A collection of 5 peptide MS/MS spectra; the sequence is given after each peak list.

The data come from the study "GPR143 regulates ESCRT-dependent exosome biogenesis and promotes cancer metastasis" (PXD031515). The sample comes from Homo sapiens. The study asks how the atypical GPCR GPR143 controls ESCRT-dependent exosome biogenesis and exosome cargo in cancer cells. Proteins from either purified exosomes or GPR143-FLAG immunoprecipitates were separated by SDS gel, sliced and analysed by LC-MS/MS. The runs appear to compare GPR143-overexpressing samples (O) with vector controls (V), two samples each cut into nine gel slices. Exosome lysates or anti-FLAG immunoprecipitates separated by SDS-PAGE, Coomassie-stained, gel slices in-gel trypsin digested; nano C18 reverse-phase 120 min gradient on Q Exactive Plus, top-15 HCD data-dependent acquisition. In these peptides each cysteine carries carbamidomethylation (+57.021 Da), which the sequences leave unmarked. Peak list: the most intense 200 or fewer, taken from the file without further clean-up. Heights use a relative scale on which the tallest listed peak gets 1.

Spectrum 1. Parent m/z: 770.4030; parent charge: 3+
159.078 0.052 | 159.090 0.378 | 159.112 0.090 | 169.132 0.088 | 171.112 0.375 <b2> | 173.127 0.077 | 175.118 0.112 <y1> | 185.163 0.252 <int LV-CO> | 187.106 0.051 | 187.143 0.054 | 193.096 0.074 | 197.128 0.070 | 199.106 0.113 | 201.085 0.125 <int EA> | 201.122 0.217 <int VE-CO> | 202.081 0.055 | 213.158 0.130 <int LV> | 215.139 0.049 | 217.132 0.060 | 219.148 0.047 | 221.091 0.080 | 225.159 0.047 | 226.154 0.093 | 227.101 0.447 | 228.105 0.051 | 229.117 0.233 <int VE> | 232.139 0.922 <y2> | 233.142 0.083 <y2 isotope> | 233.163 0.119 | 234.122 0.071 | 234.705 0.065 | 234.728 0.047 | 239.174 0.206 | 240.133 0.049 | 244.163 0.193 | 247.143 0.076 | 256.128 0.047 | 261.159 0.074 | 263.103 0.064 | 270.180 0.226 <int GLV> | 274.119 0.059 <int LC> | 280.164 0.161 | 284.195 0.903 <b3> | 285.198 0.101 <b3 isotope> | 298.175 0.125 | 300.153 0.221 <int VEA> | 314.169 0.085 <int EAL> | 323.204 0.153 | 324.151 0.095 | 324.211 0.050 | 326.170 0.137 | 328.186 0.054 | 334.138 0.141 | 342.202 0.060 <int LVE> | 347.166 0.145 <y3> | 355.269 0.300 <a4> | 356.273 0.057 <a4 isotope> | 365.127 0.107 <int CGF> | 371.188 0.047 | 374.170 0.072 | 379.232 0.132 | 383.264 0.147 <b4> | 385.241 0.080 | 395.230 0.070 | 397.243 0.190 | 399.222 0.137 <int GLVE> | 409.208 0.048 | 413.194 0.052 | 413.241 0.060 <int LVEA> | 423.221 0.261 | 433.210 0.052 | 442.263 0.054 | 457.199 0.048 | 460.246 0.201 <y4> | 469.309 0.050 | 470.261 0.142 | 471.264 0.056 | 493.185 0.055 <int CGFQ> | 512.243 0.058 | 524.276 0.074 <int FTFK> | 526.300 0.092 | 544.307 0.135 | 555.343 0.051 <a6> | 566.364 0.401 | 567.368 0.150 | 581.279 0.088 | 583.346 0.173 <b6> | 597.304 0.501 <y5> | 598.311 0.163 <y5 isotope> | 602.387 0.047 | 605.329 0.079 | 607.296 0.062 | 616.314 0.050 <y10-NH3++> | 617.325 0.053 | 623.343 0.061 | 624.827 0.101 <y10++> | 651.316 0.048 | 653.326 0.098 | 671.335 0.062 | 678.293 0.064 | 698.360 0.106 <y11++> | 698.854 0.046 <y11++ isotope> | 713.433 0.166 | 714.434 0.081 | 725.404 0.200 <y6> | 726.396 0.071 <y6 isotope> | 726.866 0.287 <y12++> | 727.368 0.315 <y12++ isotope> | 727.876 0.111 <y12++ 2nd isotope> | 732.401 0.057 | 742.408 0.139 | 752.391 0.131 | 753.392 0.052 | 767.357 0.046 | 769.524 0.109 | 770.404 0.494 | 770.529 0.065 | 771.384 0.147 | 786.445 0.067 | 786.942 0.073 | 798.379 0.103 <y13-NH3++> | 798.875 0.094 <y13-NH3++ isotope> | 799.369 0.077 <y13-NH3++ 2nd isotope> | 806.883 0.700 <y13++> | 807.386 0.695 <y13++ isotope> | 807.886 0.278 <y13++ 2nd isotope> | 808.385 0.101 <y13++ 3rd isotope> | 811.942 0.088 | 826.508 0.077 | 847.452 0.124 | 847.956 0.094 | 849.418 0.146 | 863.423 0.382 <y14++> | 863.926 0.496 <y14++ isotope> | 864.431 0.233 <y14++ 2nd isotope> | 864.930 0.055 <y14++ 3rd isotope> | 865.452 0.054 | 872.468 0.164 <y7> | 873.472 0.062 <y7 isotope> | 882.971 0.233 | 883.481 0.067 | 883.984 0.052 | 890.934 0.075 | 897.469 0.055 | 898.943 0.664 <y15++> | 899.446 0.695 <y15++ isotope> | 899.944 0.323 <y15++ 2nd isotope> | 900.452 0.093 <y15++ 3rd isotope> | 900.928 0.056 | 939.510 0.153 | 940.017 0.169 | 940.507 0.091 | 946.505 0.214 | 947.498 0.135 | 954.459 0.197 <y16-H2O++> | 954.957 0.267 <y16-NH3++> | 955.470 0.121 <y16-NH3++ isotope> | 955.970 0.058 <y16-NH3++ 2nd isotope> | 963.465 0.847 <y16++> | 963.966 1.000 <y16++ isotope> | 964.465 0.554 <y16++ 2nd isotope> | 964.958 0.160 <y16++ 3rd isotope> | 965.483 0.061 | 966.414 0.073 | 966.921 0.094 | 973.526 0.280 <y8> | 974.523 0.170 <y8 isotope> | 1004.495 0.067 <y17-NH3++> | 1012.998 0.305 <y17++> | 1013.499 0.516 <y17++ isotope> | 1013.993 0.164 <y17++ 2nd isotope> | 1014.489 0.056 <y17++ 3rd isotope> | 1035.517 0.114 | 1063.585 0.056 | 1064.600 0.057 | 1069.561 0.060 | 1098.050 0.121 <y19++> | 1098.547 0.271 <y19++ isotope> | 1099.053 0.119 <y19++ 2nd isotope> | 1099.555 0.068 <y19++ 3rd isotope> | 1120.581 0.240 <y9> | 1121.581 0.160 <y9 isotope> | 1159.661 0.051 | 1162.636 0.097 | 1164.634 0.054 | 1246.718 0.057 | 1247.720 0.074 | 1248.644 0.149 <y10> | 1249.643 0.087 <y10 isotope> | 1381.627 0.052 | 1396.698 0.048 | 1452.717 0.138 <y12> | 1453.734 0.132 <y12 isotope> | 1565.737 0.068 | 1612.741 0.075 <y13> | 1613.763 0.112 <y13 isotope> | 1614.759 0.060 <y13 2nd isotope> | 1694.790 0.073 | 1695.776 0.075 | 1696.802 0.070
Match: IGLVEALCGFQFTFKHLDGR with an M+1 precursor
Reliability: almost certain, 99%
Cleavages seen: 19 of 19

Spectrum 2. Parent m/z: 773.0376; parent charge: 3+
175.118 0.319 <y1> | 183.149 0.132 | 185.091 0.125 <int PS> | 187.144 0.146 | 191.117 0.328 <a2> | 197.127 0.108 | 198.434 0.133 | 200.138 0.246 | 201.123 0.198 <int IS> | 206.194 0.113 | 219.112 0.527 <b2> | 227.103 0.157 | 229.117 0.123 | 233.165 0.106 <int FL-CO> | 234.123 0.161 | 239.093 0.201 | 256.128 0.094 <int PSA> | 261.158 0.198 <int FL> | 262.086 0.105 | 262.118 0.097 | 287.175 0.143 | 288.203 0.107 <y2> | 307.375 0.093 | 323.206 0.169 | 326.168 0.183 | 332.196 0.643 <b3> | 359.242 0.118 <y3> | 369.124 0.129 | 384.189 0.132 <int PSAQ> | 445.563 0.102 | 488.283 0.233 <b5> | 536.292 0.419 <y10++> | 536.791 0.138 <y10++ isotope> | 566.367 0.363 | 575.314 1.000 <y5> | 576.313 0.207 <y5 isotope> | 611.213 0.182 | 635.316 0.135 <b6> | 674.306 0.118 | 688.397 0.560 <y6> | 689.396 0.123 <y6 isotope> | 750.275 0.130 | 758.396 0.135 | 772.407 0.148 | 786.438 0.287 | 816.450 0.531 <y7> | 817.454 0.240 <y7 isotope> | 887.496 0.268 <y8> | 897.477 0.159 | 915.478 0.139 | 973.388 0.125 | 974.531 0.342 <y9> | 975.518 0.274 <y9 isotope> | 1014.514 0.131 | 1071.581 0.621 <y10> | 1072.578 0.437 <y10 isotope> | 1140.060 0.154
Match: AFLVGM(ox)YGQM(ox)DPSAQISEALR with an M+1 precursor
Reliability: almost certain, 98%
Cleavages seen: 13 of 20

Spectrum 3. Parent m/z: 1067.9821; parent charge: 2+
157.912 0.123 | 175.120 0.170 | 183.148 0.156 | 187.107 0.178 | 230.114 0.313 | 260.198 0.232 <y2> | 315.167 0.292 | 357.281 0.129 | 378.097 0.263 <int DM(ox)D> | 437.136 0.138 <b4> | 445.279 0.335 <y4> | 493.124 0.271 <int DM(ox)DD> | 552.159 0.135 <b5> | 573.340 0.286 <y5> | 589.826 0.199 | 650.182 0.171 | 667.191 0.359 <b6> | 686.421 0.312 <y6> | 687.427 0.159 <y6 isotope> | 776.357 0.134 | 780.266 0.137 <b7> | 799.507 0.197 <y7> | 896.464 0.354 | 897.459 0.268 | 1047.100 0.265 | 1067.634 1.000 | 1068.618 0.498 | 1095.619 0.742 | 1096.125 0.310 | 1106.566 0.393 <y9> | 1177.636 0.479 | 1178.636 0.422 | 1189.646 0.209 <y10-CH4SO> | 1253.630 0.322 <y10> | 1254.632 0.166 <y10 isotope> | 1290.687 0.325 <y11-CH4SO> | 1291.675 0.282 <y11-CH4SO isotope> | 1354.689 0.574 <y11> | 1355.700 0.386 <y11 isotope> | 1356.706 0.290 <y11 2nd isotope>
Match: SSDM(ox)DDITFCM(ox)LLQNALK with an M+1 precursor
Reliability: almost certain, 99%
Cleavages seen: 11 of 17

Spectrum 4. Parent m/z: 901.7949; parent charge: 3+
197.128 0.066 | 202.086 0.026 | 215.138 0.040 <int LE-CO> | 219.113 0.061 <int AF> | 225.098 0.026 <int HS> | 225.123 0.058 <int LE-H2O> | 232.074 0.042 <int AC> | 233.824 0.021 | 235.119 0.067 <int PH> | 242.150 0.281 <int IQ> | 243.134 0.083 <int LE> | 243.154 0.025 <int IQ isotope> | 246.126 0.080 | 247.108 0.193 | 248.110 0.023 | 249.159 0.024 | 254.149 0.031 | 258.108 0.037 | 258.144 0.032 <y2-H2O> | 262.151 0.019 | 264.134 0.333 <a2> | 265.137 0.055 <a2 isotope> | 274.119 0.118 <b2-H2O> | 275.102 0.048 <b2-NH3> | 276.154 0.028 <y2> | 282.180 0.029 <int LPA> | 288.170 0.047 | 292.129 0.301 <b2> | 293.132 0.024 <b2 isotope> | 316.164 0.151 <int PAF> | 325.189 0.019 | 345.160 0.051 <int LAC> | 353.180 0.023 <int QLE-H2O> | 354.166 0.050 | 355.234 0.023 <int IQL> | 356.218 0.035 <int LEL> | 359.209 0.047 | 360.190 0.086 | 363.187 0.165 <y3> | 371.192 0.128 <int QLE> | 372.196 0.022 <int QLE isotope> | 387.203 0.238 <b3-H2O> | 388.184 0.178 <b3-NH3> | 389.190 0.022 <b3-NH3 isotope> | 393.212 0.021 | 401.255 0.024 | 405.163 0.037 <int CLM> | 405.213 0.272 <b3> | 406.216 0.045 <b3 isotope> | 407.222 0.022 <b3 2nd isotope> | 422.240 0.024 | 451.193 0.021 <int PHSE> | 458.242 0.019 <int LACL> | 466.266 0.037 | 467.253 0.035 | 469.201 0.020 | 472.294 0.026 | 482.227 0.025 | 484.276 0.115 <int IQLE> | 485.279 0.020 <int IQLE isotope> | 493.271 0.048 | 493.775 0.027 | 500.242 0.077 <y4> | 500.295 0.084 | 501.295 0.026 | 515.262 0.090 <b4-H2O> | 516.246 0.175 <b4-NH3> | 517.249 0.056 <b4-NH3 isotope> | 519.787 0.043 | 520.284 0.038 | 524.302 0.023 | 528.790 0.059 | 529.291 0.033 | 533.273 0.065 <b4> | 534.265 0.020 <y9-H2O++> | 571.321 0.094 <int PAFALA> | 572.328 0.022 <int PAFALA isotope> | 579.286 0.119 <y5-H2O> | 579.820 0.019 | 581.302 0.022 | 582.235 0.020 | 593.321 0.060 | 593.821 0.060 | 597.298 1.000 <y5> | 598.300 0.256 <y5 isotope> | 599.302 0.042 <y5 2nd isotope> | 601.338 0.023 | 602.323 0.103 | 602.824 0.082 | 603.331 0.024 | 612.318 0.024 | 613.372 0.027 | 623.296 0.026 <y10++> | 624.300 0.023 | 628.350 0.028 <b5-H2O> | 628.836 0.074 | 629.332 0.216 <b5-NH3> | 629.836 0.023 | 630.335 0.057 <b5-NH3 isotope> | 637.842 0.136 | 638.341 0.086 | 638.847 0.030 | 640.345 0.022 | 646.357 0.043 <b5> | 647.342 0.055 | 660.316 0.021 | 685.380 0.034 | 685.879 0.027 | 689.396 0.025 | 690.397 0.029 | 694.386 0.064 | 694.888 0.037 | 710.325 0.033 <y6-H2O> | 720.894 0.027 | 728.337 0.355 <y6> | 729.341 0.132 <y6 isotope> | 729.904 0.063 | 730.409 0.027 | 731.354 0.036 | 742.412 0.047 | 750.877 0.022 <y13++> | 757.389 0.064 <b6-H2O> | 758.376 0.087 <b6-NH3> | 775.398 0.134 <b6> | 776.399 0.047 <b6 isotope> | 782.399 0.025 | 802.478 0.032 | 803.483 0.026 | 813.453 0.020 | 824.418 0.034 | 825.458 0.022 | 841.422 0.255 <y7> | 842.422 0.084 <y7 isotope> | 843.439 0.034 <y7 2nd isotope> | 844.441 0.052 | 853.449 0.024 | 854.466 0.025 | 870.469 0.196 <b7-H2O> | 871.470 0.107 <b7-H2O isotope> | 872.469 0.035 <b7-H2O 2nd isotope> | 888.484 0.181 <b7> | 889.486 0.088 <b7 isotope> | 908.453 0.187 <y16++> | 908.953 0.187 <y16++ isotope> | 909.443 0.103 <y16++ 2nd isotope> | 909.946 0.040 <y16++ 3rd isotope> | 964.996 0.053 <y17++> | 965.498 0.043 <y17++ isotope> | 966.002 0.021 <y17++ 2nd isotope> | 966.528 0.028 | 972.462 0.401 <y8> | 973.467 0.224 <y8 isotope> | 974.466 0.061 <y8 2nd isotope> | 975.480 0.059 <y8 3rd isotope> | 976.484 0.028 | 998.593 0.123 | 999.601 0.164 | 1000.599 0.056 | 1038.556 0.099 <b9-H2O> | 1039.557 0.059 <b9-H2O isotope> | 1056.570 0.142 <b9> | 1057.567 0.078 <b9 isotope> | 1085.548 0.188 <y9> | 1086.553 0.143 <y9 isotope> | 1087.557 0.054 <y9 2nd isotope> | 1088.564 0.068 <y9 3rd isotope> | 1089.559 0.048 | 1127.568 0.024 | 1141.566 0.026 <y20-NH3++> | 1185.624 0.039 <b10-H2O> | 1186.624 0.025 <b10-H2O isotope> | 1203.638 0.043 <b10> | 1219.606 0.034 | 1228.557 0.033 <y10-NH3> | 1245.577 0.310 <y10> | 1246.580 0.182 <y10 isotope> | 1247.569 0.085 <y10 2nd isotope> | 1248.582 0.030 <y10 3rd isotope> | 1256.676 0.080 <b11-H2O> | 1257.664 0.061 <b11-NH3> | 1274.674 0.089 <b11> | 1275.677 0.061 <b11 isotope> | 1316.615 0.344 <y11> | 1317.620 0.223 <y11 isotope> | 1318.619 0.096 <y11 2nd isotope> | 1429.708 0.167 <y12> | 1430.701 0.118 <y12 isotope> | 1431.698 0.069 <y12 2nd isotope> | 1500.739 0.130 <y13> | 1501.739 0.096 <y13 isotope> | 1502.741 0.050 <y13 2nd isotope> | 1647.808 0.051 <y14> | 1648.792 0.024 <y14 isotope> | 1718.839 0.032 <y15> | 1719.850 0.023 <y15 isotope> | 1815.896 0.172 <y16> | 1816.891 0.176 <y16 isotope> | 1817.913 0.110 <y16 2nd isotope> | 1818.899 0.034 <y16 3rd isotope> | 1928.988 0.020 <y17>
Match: QYIQLELPAFALACLMLMPHSEK
Reliability: almost certain, 99%
Cleavages seen: 20 of 22

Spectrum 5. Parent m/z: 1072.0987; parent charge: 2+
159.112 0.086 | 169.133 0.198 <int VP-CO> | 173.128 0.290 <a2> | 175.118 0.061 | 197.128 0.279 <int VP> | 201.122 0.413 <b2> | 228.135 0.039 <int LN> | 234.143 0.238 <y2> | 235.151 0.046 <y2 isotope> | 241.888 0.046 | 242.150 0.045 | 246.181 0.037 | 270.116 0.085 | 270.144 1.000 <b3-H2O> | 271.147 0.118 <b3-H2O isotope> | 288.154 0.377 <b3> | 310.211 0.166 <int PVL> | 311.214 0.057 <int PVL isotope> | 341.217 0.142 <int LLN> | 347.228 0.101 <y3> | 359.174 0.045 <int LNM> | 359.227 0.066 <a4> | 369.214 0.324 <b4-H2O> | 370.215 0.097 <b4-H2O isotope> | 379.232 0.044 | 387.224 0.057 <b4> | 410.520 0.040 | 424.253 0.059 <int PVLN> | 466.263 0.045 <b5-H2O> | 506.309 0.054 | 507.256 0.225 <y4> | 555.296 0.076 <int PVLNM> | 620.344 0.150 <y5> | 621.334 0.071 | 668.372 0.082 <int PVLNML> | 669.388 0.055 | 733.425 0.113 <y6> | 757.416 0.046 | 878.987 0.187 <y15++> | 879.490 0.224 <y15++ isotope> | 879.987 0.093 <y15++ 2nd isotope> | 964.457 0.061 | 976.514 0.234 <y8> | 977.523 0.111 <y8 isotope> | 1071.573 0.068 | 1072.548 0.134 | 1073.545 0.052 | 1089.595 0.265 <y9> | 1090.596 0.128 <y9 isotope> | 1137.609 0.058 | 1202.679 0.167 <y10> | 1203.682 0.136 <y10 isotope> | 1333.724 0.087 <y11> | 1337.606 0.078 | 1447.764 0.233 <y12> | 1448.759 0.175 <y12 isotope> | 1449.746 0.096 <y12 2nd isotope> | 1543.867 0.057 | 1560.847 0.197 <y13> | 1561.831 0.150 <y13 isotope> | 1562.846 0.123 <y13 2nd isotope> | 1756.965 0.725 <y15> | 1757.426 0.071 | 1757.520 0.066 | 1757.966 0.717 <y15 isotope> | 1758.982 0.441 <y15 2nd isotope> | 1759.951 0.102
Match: SLSVPVLNMLLNELLCISK
Reliability: almost certain, 99%
Cleavages seen: 14 of 18